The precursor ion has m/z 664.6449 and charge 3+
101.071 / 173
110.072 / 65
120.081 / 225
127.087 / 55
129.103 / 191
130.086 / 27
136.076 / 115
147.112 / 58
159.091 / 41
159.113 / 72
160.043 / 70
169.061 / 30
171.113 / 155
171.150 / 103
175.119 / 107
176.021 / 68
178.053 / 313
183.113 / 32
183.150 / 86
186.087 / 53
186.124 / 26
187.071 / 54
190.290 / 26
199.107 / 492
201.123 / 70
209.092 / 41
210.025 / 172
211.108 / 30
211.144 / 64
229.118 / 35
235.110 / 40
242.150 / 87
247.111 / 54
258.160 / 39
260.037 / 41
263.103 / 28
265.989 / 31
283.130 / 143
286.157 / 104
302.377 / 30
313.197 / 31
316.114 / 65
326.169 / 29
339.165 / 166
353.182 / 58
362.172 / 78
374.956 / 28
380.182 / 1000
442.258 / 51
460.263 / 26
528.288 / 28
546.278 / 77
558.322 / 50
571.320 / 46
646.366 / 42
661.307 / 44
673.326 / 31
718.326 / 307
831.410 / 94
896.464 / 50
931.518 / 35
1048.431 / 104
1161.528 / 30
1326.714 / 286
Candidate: NKGDQAGDFDLIGDAYHR - fairly high, 90%
Mods: none
Intensity explained: 20%
Bond coverage: 6 of 17
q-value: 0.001
Measured neutral mass: 1990.913 Da
What each peak is: 175.119 y1; 546.278 y4; 661.307 y5; 718.326 y6; 831.410 y7; 1048.431 b10; 101.071 imm. Q; 110.072 imm. H; 120.081 imm. F; 136.076 imm. Y

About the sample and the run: Protease: trypsin. MS/MS acquired on Orbitrap Fusion. Multiply charged fragments may be listed at their singly charged m/z, since the data were charge-deconvoluted.